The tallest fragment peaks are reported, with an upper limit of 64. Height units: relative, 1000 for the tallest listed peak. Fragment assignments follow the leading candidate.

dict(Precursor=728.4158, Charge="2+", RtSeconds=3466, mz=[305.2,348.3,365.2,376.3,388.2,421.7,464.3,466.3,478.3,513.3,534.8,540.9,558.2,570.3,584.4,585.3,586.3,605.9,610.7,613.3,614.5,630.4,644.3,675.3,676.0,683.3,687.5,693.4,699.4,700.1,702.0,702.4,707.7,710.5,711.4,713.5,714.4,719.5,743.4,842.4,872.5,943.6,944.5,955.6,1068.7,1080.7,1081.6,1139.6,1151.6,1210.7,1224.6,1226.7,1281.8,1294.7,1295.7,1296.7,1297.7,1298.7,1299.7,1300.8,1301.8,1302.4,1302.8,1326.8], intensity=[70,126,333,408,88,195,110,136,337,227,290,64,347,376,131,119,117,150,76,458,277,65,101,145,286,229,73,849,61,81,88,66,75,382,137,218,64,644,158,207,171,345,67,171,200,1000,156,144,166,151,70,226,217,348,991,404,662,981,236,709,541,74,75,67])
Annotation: 388.2 = y4, 614.5 = y6 +LL, 743.4 = y7 +E, 872.5 = y8 +E, 943.6 = y9 +A, 1080.7 = y10 +H, 540.9 = y10^2, 376.3 = b1 +[TMTpro]-A, 513.3 = b2 +H, 584.4 = b3 +A, 713.5 = b4 +E, 842.4 = b5 +E, 955.6 = b6 +L, 478.3 = b6^2, 1068.7 = b7 +L, 534.8 = b7^2, 1139.6 = b8 +A, 1210.7 = b9 +A, 605.9 = b9^2, 1281.8 = b10 +A, 348.3 = a1, 719.5 = precursor-18^2, 714.4 = b4 13C, 944.5 = y9 13C, 1081.6 = y10 13C
ID: [TMTpro]-AHAEELLAAAR
Chance of being right: 99%
Competing matches: none in contention
Modified residues: a TMTpro tag on the N-terminus
Chemical formula: C57[13C]7H107N17[15N]2O19
Calculated monoisotopic mass: 1454.8166 Da
Mass error: +0.3 ppm
Backbone bonds with an ion: 10 of 10
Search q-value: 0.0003
Protein match: DNA repair protein RecN (KY5_1680c, A0A291Q588)
Protein positions: 570-580
Neutral mass: 1454.817 Da

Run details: The material is from Streptomyces formicae. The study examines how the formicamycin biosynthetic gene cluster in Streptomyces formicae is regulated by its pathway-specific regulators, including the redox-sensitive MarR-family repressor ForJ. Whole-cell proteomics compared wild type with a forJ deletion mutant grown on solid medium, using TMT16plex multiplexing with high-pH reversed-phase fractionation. The sample was digested using trypsin. Instrument: Orbitrap Eclipse; fragmentation: CID. MS2 resolution: low (0.5 m/z tolerance).